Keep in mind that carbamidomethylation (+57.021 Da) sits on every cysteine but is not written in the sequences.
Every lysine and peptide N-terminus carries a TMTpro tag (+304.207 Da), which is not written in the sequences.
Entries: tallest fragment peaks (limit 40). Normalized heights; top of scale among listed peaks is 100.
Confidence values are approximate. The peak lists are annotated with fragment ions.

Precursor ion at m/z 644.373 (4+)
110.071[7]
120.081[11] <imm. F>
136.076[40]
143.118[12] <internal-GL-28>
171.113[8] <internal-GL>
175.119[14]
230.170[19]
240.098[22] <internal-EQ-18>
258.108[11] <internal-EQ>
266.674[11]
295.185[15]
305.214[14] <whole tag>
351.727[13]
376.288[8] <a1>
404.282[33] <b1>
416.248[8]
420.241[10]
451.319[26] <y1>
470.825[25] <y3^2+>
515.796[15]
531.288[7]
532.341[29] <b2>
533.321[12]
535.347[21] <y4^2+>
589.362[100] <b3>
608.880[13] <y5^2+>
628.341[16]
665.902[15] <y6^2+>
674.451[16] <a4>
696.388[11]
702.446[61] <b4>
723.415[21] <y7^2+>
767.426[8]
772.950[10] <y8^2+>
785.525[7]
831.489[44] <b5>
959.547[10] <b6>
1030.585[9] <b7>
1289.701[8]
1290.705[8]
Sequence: VQGLEQAVDNFEGKK 99%
PTMs: only the fixed ones
Theoretical neutral mass: 2573.4635 Da

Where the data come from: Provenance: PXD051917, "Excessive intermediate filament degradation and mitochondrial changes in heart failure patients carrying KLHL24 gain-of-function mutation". Sample: Homo sapiens. Enzymatic digestion was performed using trypsin. Mass spectrometer: Orbitrap Exploris 480. Fragmentation method: HCD.